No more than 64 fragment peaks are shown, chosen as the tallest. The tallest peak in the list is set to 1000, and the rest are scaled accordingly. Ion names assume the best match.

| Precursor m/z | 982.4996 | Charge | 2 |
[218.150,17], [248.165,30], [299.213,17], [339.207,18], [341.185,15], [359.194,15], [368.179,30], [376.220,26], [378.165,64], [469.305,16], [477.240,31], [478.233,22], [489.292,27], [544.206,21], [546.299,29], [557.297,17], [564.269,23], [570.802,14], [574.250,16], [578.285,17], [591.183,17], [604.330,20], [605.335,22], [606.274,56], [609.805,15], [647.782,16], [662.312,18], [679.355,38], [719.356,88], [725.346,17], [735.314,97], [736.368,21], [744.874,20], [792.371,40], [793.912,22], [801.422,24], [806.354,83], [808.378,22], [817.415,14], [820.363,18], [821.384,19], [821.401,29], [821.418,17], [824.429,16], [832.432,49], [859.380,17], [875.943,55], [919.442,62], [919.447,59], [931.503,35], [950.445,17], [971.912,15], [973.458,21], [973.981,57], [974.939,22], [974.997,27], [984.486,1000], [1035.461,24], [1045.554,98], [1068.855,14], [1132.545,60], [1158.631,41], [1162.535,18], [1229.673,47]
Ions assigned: y(2) 248.165, y(3)-NH3 359.194, y(3) 376.220, b(3) 378.165, b(4) 477.240, a(5) 578.285, y(5) 604.330, b(5) 606.274, y(6) 719.356, b(6) 735.314, y(14) 2+ 793.912, b(7) 806.354, y(7) 832.432, b(8) 919.442, y(8) 931.503, parent-NH3 2+ 973.981, y(9) 1045.554, b(10) 1132.545, y(10) 1158.631, y(11) 1229.673
ID: DVYVEEALNVLDDLQTK
Conf.: very high, 99%
Alternative assignments: none close
Modifications: none
Theoretical neutral mass: 1962.9786 Da
Precursor error: +3.1 ppm
Bond coverage: 12 of 16
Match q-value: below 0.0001
Neutral mass: 1962.985 Da
Residues the ladder does not order: D1-Y3, D13-L14, T16-K17

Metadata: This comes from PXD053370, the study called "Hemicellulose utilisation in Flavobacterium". Source species: Flavobacterium sp. F52. Experimental condition: material: whole cells; medium: minimal A medium with glucose. Digestion of the proteins employed trypsin. Mass spectrometer: Orbitrap Fusion.